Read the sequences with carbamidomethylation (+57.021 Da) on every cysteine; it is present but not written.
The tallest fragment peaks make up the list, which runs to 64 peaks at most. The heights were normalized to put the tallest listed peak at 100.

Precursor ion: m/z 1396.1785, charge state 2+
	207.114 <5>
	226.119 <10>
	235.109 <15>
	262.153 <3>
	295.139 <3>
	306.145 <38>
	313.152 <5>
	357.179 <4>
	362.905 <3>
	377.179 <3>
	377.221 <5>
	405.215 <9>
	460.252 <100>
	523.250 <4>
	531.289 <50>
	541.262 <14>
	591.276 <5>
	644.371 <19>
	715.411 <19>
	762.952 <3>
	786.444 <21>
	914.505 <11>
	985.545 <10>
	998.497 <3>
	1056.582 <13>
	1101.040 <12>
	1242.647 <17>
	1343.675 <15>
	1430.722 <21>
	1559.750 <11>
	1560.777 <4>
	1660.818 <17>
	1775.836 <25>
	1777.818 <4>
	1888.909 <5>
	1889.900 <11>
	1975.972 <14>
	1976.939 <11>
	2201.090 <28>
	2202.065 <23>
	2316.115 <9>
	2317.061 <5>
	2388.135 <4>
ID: AYAVADPQSLDTESTGEAAQAALAPTSR
ID confidence: 0.99
Modifications: none; Molecular formula: C117H187N33O46; Calculated monoisotopic mass: 2790.3308 Da; Bonds covered: 22 of 27; Protein match: Lipoprotein (MXAN_5508, Q1D122); Protein positions: 72-99; Organism: Myxococcus xanthus; Observed mass: 2790.342 Da; Order not fixed by the main ion series: A1-Y2, P7-Q8, G16-E17, P25-T26, S27-R28
Interpreted peaks: y2 262.153; y4 460.252; y5 531.289; y6 644.371; y7 715.411; y8 786.444; y9 914.505; y10 985.545; y11 1056.582; y13 1242.647; y14 1343.675; y15 1430.722; y16 1559.750; y17 1660.818; y18 1775.836; y19 1888.909; y20 1975.972; y22 2201.090; y22^2 1101.040; y23 2316.115; b2 235.109; b3 306.145; b4 405.215; b6 591.276; b10-18 998.497; a2 207.114; a4 377.221; internal-PQ 226.119; internal-PQS-18 295.139; internal-PQS 313.152; internal-AVAD 357.179; internal-PQSLD 541.262; y19 M+1 1889.900

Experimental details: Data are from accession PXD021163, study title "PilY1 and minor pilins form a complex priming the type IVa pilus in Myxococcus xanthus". Organism: Myxococcus xanthus DK 1622. Recorded for this sample: strain: DK1622 derivative. The peptides come from proteins digested with trypsin. Measurements were performed with Q Exactive as the instrument.